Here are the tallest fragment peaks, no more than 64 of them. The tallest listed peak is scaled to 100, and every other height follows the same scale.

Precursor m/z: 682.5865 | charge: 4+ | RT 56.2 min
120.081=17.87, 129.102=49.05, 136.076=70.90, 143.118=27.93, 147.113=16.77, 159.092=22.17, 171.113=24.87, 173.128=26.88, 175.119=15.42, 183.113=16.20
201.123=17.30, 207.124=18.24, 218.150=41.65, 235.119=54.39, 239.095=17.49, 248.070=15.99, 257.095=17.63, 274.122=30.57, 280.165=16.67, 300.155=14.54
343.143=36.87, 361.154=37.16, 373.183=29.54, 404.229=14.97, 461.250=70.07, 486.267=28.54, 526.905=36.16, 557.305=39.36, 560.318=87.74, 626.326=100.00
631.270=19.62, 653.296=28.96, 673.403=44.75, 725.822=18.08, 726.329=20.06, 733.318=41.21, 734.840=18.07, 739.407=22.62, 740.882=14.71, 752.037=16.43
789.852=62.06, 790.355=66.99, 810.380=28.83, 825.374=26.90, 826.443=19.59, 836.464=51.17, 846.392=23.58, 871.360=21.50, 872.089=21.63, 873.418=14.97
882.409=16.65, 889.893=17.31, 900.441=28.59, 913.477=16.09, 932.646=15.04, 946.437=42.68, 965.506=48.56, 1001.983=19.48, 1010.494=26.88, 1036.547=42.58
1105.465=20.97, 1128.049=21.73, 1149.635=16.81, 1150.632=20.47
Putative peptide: IC[Carbamidomethyl]SIPHPSYHEEQLAEYIVGWAK [high, 99%]
Modifications: carbamidomethylation on C2
Monoisotopic mass: 2726.3163 Da
Mass error: +0.2 ppm
Cleavages seen: 16 of 22
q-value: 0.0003
Source protein: Cytosol non-specific dipeptidase (pepD, P15288)
Taxon: Escherichia coli
Observed mass: 2726.317 Da
Residues the ladder does not order: P5-H6, P7-E12
Annotation: [(560.318, "y5+"), (136.076, "immonium Y"), (461.250, "y4+"), (790.355, "b13++ iso1"), (789.852, "b13++"), (235.119, "internal-PH"), (836.464, "y7+"), (129.102, "y1-H2O+"), (965.506, "y8+"), (673.403, "y6+"), (946.437, "b16++"), (1036.547, "y9+"), (218.150, "y2+"), (361.154, "b3+"), (343.143, "b3-H2O+"), (526.905, "b13+++"), (274.122, "b2+"), (1010.494, "y17++"), (846.392, "b14++"), (159.092, "immonium W"), (872.089, "y22+++"), (1150.632, "y10+ iso1"), (726.329, "b12++ iso1"), (1001.983, "y17-NH3++"), (207.124, "internal-PH-CO"), (725.822, "b12++"), (201.123, "y2-NH3+"), (1149.635, "y10+"), (147.113, "y1+"), (752.037, "y19+++"), (248.070, "internal-C[Carbamidomethyl]S"), (404.229, "y3+")]

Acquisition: The sample comes from Escherichia coli. Recorded for this sample: material: Fanconi anaemia monoubiquitin ligase complex; extract: SCX fractionation; fraction: SCX 25 to 28. The protease used was trypsin. Acquisition was done on Q Exactive.